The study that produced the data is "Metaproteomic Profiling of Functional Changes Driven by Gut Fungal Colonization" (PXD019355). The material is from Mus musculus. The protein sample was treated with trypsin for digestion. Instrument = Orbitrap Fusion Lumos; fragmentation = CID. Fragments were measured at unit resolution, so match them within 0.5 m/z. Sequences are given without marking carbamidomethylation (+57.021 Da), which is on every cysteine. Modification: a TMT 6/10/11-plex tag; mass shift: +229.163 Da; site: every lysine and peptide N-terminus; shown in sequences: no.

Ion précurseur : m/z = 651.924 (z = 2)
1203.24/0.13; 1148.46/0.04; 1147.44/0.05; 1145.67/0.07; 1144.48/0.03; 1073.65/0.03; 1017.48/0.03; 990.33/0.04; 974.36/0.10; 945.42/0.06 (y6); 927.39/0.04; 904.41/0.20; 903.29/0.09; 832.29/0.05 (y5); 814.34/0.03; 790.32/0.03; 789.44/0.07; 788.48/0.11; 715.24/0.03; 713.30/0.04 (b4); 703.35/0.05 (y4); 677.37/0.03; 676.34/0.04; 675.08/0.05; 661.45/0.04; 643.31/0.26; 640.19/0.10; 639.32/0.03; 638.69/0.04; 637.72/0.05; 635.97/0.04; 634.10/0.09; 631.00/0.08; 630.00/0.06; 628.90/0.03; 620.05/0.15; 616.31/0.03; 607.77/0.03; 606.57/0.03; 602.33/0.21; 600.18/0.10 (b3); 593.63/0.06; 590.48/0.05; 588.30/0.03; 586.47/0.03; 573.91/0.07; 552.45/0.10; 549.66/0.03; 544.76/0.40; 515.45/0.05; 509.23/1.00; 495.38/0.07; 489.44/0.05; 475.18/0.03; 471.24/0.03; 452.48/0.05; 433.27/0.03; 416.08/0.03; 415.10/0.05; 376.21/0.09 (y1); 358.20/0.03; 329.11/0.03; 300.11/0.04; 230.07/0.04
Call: QLELTLK
Confidence: fairly high
Not ruled out: none
Modified residues: only the fixed ones
Chemical formula: C54[13C]8H109N11[15N]2O16
Bond coverage: 5 of 6
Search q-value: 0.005
Neutral mass: 1301.833 Da
Order not fixed by the main ion series: T5-L6